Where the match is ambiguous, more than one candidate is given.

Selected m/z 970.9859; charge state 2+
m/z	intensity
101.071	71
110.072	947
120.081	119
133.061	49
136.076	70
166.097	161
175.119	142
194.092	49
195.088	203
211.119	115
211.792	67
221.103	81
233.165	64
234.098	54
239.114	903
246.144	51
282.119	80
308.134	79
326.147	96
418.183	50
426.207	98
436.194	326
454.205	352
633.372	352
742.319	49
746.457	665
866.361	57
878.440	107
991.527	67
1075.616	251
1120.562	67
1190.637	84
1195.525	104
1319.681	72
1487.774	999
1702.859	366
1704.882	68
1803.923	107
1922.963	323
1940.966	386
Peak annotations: -
Possible identities: unassigned
Precursor neutral mass: 1939.957 Da

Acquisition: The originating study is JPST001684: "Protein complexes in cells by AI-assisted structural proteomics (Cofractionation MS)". The sample was obtained from Bacillus subtilis subsp. subtilis str. 168. Experimental condition: strain: 168. Protease for the digest: trypsin. Instrument = Q Exactive.